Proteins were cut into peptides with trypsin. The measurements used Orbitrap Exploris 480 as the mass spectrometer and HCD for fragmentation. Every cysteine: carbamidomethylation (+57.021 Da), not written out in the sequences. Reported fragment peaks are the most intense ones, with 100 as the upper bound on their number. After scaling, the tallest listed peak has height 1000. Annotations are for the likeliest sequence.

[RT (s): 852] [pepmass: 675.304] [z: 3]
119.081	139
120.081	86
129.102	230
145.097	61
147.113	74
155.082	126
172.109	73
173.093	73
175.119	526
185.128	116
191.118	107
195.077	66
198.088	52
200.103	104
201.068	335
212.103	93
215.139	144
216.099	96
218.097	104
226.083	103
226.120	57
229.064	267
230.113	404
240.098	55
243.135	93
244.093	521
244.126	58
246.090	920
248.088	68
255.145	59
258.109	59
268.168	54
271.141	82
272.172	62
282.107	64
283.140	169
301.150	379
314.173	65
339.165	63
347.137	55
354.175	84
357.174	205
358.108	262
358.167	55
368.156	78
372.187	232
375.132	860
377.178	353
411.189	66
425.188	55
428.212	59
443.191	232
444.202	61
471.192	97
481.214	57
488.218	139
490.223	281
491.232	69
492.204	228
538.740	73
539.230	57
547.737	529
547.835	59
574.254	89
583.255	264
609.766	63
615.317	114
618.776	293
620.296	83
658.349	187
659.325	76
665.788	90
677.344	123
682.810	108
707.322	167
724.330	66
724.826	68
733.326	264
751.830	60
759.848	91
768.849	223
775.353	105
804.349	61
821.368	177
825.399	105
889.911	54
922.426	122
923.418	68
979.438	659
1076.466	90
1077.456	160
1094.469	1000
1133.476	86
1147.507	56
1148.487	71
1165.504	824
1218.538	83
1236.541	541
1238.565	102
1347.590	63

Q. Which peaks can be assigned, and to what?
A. 175.119 -> y1+ +R | 377.178 -> y3+ +SD | 492.204 -> y4+ +D | 620.296 -> y5+ +K | 707.322 -> y6+ +S | 354.175 -> y6++ | 821.368 -> y7+ +N | 411.189 -> y7++ | 922.426 -> y8+ +T | 979.438 -> y9+ +G | 490.223 -> y9++ | 1094.469 -> y10+ +N(deam) | 547.737 -> y10++ | 1165.504 -> y11+ +A | 583.255 -> y11++ | 1236.541 -> y12+ +A | 618.776 -> y12++ | 682.810 -> y13++ +Q | 733.326 -> y14++ +T | 768.849 -> y15++ +A | 825.399 -> y16++ +L | 889.911 -> y17++ +E | 246.090 -> b2+ +MN | 375.132 -> b3+ +E | 488.218 -> b4+ +L | 804.349 -> y7-NH3+ | 481.214 -> y9-H2O++ | 1076.466 -> y10-H2O+ | 1077.456 -> y10-NH3+ | 538.740 -> y10-H2O++ | 539.230 -> y10-NH3++ | 1147.507 -> y11-H2O+ | 1148.487 -> y11-NH3+ | 574.254 -> y11-H2O++ | 1218.538 -> y12-H2O+ | 609.766 -> y12-H2O++ | 1347.590 -> y13-NH3+ | 724.330 -> y14-H2O++ | 724.826 -> y14-NH3++ | 759.848 -> y15-H2O++ | 229.064 -> b2-NH3+ | 358.108 -> b3-NH3+ | 471.192 -> b4-NH3+ | 218.097 -> a2+ | 347.137 -> a3+ | 145.097 -> int(AT-CO) | 155.082 -> int(AT-H2O) | 172.109 -> int(QA-CO) | 173.093 -> int(AT) | 185.128 -> int(LA) | 198.088 -> int(TN-H2O) | 200.103 -> int(QA) | 212.103 -> int(TQ-H2O) | 215.139 -> int(EL-CO) | 216.099 -> int(TN) | 226.083 -> int(NE-H2O) | 230.113 -> int(TQ) | 243.135 -> int(EL) | 244.093 -> int(NE) | 244.126 -> int(KD) | 258.109 -> int(AAN(deam)) | 271.141 -> int(QAA) | 283.140 -> int(ATQ-H2O) | 301.150 -> int(ATQ) | 339.165 -> int(NEL-H2O) | 357.174 -> int(NEL) | 372.187 -> int(ATQA) | 428.212 -> int(NELA)

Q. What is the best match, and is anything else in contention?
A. MNELATQAAN(deam)GTNSKDSDR
P(correct): 99%
Not ruled out: none found

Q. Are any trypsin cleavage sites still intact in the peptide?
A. Missed cleavage count: 1; located after K15.

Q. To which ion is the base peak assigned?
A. You are looking at y10+ at m/z 1094.469, which corresponds to the last 10 residues (NGTNSKDSDR), charge 1+.

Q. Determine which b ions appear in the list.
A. b2, b3 and b4.